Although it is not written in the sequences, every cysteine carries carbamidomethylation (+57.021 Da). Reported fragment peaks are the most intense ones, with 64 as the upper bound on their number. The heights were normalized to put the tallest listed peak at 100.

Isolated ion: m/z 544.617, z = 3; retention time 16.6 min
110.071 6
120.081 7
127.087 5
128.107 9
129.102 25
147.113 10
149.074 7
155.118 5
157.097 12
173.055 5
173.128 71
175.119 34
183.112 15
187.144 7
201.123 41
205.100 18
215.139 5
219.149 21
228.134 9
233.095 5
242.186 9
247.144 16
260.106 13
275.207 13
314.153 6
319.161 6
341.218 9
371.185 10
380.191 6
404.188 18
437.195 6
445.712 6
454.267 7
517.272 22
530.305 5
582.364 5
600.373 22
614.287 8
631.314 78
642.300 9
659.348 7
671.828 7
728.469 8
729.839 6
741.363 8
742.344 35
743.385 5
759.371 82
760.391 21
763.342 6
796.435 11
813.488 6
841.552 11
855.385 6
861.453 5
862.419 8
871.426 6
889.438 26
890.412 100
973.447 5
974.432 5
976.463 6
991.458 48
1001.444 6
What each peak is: 175.12 -> y1 +R, 631.31 -> y6, 157.10 -> b2 +VG, 228.13 -> b3 +A, 341.22 -> b4 +L, 614.29 -> y6-NH3, 871.43 -> b9-NH3, 129.10 -> a2
Candidates, best first:
* VGALAAQNYLQSPSGR - less likely
* KQPCQPPPVVCPPK - less likely
The evidence is split between these peptides.
Observed mass: 1630.829 Da

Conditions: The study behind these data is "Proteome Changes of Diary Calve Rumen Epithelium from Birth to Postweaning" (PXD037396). Taxonomy: Bos taurus. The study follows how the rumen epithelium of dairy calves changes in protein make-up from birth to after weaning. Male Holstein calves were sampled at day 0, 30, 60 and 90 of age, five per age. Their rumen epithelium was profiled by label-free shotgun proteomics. Conditions of this sample: strain: Holstein; material: rumen epithelium. Proteolytic enzyme: trypsin. Instrument used: Q Exactive HF. Fragmentation used: HCD.